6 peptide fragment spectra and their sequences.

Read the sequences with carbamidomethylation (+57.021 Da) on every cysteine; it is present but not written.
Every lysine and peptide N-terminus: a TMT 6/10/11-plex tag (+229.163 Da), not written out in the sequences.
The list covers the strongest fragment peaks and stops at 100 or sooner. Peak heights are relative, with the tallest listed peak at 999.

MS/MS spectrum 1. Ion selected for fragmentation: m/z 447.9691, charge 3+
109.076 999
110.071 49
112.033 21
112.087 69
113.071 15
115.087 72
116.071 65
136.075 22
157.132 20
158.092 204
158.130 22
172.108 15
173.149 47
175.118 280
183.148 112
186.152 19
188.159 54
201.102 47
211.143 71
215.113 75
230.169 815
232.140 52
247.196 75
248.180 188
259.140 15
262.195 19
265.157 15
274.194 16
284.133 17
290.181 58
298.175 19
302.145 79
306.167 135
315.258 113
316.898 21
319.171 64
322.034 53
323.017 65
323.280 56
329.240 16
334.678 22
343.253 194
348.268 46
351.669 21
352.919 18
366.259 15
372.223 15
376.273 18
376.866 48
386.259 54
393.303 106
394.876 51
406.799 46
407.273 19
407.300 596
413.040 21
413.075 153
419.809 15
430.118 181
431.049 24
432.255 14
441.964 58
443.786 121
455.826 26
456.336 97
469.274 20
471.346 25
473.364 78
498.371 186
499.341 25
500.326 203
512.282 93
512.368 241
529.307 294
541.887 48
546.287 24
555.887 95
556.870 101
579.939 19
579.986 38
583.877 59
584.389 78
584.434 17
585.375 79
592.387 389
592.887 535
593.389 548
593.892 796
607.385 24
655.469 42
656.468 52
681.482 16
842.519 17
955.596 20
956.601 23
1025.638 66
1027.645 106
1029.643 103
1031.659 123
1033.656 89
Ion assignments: 175.118 y1, 232.140 y2, 319.171 y3, 432.255 y4, 529.307 y5, 265.157 y5^2+, 443.786 y6^2+, 500.326 y7^2+, 343.253 b1, 456.336 b2, 407.300 b3^2+, 455.826 b4^2+, 512.368 b5^2+, 555.887 b6^2+, 584.389 b7^2+, 158.092 y1-NH3, 215.113 y2-NH3, 302.145 y3-NH3, 512.282 y5-NH3, 315.258 a1, 441.964 p-H2O^3+, 298.175 internal PIS, 681.482 internal LKPI, 112.087 Imm-R-NH3, 230.169 tag ion
Sequence: LLKPISGR (99%)
Error: -4.1 ppm; Explained intensity: 36%

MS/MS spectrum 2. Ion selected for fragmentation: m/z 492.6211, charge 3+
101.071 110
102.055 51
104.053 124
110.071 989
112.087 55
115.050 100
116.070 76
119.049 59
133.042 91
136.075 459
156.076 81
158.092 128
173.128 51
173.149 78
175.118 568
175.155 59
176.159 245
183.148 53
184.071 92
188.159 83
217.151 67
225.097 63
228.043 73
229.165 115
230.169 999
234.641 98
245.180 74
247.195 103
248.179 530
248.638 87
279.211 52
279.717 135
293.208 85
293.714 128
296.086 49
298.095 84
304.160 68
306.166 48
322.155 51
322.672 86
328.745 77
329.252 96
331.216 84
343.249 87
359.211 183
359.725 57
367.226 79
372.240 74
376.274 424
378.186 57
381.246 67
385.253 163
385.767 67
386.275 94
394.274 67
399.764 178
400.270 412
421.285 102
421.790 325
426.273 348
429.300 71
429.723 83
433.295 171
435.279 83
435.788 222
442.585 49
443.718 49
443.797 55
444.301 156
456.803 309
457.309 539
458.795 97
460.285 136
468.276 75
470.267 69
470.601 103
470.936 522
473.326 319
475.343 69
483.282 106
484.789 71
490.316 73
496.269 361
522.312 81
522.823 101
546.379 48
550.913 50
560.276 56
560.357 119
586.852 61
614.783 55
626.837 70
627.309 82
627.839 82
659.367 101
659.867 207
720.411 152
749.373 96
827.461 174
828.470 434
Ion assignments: 175.118 y1, 304.160 y2, 560.276 y4, 394.274 b3^2+, 458.795 b4^2+, 522.823 b5^2+, 586.852 b6^2+, 158.092 y1-NH3, 101.071 Imm-Q, 102.055 Imm-E, 112.087 Imm-R-NH3, 230.169 tag ion
Sequence: KVTEQQER (90%)
Error: -6.4 ppm; Explained intensity: 15%

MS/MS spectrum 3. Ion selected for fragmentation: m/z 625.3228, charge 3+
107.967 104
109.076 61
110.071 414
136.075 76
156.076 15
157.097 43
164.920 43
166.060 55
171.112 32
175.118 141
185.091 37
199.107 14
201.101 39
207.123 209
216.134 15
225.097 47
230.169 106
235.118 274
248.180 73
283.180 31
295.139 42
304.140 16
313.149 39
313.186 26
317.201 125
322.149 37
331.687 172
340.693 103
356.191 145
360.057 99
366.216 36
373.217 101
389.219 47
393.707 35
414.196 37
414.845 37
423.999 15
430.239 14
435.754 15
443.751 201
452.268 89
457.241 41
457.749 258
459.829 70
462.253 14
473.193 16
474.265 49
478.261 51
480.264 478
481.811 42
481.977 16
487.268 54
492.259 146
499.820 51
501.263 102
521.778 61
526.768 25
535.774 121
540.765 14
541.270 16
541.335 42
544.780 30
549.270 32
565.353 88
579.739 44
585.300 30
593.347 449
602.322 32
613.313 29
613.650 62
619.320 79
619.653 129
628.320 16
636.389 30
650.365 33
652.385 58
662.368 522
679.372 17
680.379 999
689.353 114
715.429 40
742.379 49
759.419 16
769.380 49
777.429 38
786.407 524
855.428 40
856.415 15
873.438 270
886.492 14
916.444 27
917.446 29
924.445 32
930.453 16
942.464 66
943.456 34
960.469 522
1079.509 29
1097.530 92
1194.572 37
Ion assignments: 175.118 y1, 373.217 y3, 474.265 y4, 602.322 y5, 689.353 y6, 786.407 y7, 393.707 y7^2+, 873.438 y8, 960.469 y9, 1097.530 y10, 549.270 y10^2+, 1194.572 y11, 317.201 b1, 480.264 b2, 593.347 b3, 680.379 b4, 777.429 b5, 457.749 b6^2+, 501.263 b7^2+, 544.780 b8^2+, 356.191 y3-NH3, 457.241 y4-NH3, 585.300 y5-NH3, 769.380 y7-NH3, 855.428 y8-H2O, 856.415 y8-NH3, 942.464 y9-H2O, 1079.509 y10-H2O, 462.253 b2-H2O, 662.368 b4-H2O, 759.419 b5-H2O, 492.259 b7-H2O^2+, 535.774 b8-H2O^2+, 452.268 a2, 565.353 a3, 652.385 a4, 619.320 p-H2O^3+, 619.653 p-NH3^3+, 157.097 internal SP-CO, 171.112 internal TP-CO, 185.091 internal SP, 199.107 internal TP, 207.123 internal PH-CO, 225.097 internal HS, 235.118 internal PH, 295.139 internal PSQ-H2O, 304.140 internal SPH-H2O, 313.149 internal PSQ, 322.149 internal SPH, 414.196 internal PSQT, 110.071 Imm-H, 136.075 Imm-Y, 230.169 tag ion
Sequence: SYISPHSSPSQTPTR (99%)
Error: -3.6 ppm; Explained intensity: 78%

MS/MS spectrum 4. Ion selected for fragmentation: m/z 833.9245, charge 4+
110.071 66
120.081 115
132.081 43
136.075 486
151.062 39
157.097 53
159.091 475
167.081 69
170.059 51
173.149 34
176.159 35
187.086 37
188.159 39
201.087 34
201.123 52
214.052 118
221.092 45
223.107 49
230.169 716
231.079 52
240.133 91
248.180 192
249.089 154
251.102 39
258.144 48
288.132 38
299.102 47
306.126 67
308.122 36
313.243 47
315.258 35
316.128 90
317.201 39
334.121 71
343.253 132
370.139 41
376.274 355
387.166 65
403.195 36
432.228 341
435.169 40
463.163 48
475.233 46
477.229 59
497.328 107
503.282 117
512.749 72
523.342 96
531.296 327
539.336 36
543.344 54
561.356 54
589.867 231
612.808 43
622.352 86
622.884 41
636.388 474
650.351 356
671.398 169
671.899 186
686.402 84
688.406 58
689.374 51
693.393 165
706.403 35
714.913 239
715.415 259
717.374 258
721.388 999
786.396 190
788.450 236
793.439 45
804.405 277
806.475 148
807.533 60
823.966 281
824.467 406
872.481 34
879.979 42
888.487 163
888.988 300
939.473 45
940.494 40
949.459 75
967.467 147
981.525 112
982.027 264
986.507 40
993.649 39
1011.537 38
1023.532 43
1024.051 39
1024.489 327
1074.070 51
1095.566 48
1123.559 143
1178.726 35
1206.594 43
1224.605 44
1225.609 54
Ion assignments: 376.274 y1, 539.336 y2, 636.388 y3, 993.649 y4, 497.328 y4^2+, 561.356 y5^2+, 1178.726 y6, 589.867 y6^2+, 671.398 y7^2+, 714.913 y8^2+, 788.450 y9^2+, 823.966 y10^2+, 888.487 y11^2+, 981.525 y12^2+, 317.201 b1, 432.228 b2, 531.296 b3, 717.374 b4, 804.405 b5, 967.467 b6, 1024.489 b7, 1123.559 b8, 1224.605 b9, 706.403 y8-NH3^2+, 879.979 y11-NH3^2+, 786.396 b5-H2O, 949.459 b6-H2O, 1206.594 b9-H2O, 939.473 a6, 1095.566 a8, 157.097 internal GV, 201.087 internal EA, 201.123 internal VT, 221.092 internal YG, 223.107 internal SY-CO, 231.079 internal TM[+15.9949]-H2O, 240.133 internal GVT-H2O, 249.089 internal TM[+15.9949], 251.102 internal SY, 258.144 internal GVT, 288.132 internal WE-CO, 306.126 internal M[+15.9949]W-CO, 308.122 internal SYG, 316.128 internal WE, 334.121 internal M[+15.9949]W, 387.166 internal WEA, 435.169 internal TM[+15.9949]W, 463.163 internal M[+15.9949]WE, 543.344 internal GQK, 120.081 Imm-F, 136.075 Imm-Y, 159.091 Imm-W, 230.169 tag ion, 671.899 y7^2+ isotope, 715.415 y8^2+ isotope, 824.467 y10^2+ isotope, 888.988 y11^2+ isotope, 1225.609 b9 isotope
Sequence: SDVWSYGVTM[+15.9949]WEAFSYGQKPYK (99%)
Error: -4.3 ppm; Explained intensity: 69%

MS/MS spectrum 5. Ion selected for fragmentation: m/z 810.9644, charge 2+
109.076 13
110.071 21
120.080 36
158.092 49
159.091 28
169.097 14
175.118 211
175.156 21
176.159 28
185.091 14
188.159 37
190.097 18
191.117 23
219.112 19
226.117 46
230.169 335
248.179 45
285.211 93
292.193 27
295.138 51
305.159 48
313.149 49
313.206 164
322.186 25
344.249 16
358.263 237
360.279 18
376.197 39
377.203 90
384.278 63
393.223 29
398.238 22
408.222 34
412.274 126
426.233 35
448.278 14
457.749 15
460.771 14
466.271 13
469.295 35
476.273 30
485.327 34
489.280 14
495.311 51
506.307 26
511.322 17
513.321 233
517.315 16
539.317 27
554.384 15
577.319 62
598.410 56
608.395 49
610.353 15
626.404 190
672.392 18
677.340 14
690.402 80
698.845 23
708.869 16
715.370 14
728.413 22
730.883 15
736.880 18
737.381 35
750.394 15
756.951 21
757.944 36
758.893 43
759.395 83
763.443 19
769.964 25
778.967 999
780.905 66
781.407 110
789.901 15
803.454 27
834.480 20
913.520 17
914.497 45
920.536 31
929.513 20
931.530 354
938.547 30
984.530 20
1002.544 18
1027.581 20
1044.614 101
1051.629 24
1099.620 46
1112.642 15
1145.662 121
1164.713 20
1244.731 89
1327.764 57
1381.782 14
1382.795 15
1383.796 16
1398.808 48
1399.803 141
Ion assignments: 175.118 y1, 322.186 y2, 393.223 y3, 506.307 y4, 763.443 y7, 834.480 y8, 931.530 y9, 466.271 y9^2+, 1044.614 y10, 1145.662 y11, 1244.731 y12, 377.203 b1, 476.273 b2, 577.319 b3, 690.402 b4, 1002.544 b8, 158.092 y1-NH3, 305.159 y2-NH3, 376.197 y3-NH3, 489.280 y4-NH3, 913.520 y9-H2O, 914.497 y9-NH3, 1027.581 y10-NH3, 412.274 b2-CH4SO, 513.321 b3-CH4SO, 626.404 b4-CH4SO, 672.392 b4-H2O, 938.547 b8-CH4SO, 984.530 b8-H2O, 1051.629 b9-CH4SO, 1164.713 b10-CH4SO, 448.278 a2, 778.967 p-CH4SO^2+, 226.117 internal PAG, 313.149 internal PAGS, 426.233 internal PAGSI, 539.317 internal PAGSIL, 120.080 Imm-F, 230.169 tag ion
Sequence: M[+15.9949]VTIPAGSILAFR (99%)
Error: -8.0 ppm; Explained intensity: 62%

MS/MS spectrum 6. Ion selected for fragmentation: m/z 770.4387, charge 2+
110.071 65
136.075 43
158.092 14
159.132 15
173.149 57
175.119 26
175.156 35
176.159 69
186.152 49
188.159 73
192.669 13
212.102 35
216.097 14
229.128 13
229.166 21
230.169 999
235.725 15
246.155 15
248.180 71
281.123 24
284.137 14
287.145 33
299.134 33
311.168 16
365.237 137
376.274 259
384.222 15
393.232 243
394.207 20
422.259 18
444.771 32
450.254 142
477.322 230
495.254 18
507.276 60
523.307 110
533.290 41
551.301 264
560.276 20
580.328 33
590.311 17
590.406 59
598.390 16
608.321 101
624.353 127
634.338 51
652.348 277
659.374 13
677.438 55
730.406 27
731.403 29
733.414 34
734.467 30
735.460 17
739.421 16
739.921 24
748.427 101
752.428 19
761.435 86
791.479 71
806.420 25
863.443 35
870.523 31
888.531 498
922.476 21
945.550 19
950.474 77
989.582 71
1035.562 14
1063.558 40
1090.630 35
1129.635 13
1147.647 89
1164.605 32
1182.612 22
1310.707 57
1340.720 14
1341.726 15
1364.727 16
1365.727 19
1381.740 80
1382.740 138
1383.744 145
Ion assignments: 376.274 y1, 477.322 y2, 590.406 y3, 677.438 y4, 791.479 y6, 888.531 y7, 444.771 y7^2+, 989.582 y8, 1090.630 y9, 1147.647 y10, 393.232 b1, 450.254 b2, 551.301 b3, 652.348 b4, 806.420 b6, 863.443 b7, 950.474 b8, 1063.558 b9, 1164.605 b10, 870.523 y7-H2O, 1129.635 y10-H2O, 533.290 b3-H2O, 634.338 b4-H2O, 365.237 a1, 422.259 a2, 523.307 a3, 624.353 a4, 922.476 a8, 1035.562 a9, 761.435 p-H2O^2+, 212.102 internal PGG, 299.134 internal PGGS, 136.075 Imm-Y, 230.169 tag ion
Sequence: YGTTPGGSITK (99%)
Error: -5.3 ppm; Explained intensity: 71%

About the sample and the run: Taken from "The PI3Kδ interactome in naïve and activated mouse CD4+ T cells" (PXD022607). Organism(s): Mus musculus. Streptavidin pull-down of p110δ-AviTag or control from lysates; in-gel trypsin digestion; TMT10plex labelling; high-pH reversed-phase fractionation; nLC-MS/MS on Q Exactive Plus with HCD. Conditions of this sample: material: CD4+ T cell blasts; extract: streptavidin affinity purification; mixed: p110δ-AviTag vs control pull-down, unstimulated vs TCR-stimulated. Enzyme: trypsin. Fragment spectra were generated by HCD and measured on Q Exactive Plus.